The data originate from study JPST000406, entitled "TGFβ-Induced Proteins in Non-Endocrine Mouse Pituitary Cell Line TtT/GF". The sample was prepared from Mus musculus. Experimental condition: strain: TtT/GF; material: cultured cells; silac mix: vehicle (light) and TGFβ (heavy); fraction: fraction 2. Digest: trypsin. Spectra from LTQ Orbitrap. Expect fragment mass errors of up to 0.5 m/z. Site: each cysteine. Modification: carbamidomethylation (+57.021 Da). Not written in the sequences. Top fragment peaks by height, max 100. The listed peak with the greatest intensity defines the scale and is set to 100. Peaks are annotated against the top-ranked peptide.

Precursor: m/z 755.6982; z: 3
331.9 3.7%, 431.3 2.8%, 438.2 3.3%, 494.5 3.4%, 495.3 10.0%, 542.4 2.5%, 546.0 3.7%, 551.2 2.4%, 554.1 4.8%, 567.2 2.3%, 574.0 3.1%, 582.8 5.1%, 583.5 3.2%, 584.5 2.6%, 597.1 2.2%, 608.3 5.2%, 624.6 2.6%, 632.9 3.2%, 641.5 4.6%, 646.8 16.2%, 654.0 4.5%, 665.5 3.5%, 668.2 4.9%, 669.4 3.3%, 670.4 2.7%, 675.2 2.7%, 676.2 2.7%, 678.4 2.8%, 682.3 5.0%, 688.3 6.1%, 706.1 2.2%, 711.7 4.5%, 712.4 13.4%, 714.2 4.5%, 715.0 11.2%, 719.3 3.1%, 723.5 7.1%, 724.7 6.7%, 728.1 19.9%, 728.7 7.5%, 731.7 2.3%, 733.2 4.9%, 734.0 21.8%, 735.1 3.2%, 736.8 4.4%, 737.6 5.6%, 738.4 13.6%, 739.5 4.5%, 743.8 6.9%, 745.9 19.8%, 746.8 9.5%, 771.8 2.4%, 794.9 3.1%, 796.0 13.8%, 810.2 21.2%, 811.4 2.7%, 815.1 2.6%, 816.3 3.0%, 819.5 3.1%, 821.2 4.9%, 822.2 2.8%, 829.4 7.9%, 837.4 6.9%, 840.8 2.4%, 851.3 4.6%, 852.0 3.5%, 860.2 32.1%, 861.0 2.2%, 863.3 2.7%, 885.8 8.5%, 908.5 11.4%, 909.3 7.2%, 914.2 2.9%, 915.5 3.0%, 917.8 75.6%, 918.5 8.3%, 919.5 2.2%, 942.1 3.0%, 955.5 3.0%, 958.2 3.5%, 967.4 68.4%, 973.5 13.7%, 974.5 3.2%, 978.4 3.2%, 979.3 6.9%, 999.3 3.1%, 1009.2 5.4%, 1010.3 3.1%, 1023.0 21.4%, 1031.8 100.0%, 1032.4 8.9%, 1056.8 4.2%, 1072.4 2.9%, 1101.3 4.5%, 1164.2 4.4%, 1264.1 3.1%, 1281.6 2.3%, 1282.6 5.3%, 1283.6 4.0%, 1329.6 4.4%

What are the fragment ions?
y4+	438.2
y5+ +G	495.3
y7+ +DI	723.5
y8+ +S	810.2
y9+ +Y	973.5
y13++	715.0
y14++ +R[Label:13C(6)]	796.0
y15++ +E	860.2
y16++ +D	917.8
y17++ +V	967.4
y18++ +E	1031.8
b4+	431.3
b6+ +DE	675.2
b7+ +R[Label:13C(6)]	837.4
b11++	646.8
b12++ +Y	728.1
b15++ +SDI	885.8
y18-H2O++	1023.0
y9+ isotope	974.5

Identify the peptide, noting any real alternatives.
AMEVDER[Label:13C(6)]PTEQYSDIGGLDK[Label:13C(6)]
Est. probability: 0.99

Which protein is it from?
26S proteasome regulatory subunit 6A (Psmc3, O88685), residues 177 to 196.

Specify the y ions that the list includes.
y4, y5, y7, y8, y9, y13, y14, y15, y16, y17 and y18.

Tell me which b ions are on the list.
b4, b6, b7, b11, b12 and b15.

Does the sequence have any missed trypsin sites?
No, none.